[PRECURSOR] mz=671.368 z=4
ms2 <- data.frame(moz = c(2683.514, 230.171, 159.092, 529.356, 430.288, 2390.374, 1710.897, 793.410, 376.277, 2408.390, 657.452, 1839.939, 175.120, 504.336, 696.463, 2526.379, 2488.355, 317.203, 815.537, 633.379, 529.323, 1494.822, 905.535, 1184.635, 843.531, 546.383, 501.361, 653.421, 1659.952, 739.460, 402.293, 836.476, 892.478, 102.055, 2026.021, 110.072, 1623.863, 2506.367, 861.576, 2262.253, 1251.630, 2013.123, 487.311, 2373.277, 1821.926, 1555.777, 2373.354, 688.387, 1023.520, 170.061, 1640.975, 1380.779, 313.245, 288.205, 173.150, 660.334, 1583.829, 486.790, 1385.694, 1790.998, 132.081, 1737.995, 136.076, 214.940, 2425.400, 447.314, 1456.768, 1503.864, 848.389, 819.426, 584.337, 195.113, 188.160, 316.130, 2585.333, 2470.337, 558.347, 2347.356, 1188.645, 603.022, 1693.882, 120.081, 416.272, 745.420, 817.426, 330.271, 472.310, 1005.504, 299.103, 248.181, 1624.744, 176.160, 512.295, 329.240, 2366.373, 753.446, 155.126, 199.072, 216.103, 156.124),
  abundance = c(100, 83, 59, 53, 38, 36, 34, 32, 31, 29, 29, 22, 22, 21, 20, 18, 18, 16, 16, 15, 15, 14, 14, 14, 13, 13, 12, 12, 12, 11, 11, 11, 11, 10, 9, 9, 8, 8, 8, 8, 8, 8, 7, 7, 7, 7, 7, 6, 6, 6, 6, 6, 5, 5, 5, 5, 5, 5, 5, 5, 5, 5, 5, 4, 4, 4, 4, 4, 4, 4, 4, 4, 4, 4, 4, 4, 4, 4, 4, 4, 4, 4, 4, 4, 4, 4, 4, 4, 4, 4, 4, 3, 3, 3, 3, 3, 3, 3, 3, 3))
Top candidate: SLVK(+229.16)WESENK(+229.16)MVC(+57.02)EQK(+229.16), probability 99%
Chemical formula: C109[13C]12H199N26[15N]3O34S2
Calculated monoisotopic mass: 2681.4489 Da
Backbone bonds with an ion: 12 of 15
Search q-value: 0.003
Species: Homo sapiens
Labelled peaks: y1 = 376.277, y2 = 504.336, y3 = 633.379, y4 = 793.410, y5 = 892.478, y6 = 1023.520, y7 = 1380.779, y8 = 1494.822, y9 = 1623.863, y10 = 1710.897, y11 = 1839.939, y12 = 2026.021, b4 = 657.452, b5 = 843.531, b6^2 = 486.790, b8 = 1188.645, b10 = 1659.952, b11 = 1790.998, y2-NH3 = 487.311, y6-H2O = 1005.504, y10-NH3 = 1693.882, y11-H2O = 1821.926, a5 = 815.537, internal-SENK(+229.16) = 688.387, E immonium = 102.055, W immonium = 159.092, whole tag = 230.171

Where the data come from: Material from Homo sapiens was analysed. Sample details: strain: iPSC line with NKX2-1 GFP and SFTPC tdTomato reporters; material: iPSC-derived alveolar epithelial type 2 cells; genotype: doxycycline-inducible KRAS G12D in AAVS1; extract: whole proteome; tmt mix: doxycycline vs vehicle. The protease used was trypsin. Acquired on Q Exactive HF-X. These are deconvoluted peaks, so an ion of higher charge, the precursor included, can appear at its 1+ m/z.